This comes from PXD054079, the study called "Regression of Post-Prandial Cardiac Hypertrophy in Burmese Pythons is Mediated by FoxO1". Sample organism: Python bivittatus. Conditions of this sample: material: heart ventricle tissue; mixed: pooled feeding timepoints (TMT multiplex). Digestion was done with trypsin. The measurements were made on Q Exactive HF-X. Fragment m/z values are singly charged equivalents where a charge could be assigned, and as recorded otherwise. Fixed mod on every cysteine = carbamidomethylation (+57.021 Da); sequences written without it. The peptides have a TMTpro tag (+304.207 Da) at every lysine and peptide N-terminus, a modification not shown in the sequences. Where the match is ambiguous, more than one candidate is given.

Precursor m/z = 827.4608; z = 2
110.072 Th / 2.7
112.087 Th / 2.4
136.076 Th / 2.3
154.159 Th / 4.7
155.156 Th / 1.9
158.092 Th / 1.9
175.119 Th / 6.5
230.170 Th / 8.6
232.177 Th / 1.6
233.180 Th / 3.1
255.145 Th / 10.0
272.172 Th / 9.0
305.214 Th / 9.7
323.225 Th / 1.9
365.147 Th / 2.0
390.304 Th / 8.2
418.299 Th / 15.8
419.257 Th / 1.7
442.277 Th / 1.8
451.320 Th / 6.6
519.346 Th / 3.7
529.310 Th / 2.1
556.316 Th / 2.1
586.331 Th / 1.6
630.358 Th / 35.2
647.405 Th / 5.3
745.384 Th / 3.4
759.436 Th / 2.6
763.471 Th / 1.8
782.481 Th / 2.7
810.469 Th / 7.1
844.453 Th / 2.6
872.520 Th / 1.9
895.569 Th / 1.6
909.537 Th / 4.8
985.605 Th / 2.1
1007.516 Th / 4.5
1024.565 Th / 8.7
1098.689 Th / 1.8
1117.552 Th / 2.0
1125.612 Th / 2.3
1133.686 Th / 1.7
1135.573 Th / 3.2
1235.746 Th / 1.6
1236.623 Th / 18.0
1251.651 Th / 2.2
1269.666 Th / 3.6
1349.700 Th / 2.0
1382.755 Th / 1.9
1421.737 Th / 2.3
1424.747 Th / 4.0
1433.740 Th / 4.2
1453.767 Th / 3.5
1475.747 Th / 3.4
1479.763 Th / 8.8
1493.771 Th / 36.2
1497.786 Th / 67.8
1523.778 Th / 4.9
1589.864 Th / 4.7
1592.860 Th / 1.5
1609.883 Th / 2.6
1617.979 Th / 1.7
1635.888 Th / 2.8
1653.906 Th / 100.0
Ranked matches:
- ITQYVDTSGIPR, 99%
Formula: C67[13C]7H121N17[15N]2O23
Monoisotopic mass: 1652.9058 Da
From protein: calcium/calmodulin-dependent protein kinase (CAMK2A, A0A9F5J3K1)
Location: 445-456
Neutral mass: 1652.907 Da
Order not fixed by the main ion series: none
Ions assigned:
1653.91	p
630.36	y(6)
1236.62	y(11)
418.30	b(1)
255.15	y(2)-NH3
305.21	tag ion
272.17	y(2)
1024.57	b(6)
390.30	a(1)
810.47	b(4)
175.12	y(1)
647.41	b(3)
909.54	b(5)
1007.52	y(9)
519.35	b(2)
1269.67	b(9)
745.38	y(7)
1135.57	y(10)
844.45	y(8)
112.09	imm. R-NH3
136.08	imm. Y
1125.61	b(7)
1251.65	b(9)-H2O
529.31	y(5)
1382.76	b(10)
158.09	y(1)-NH3
442.28	y(4)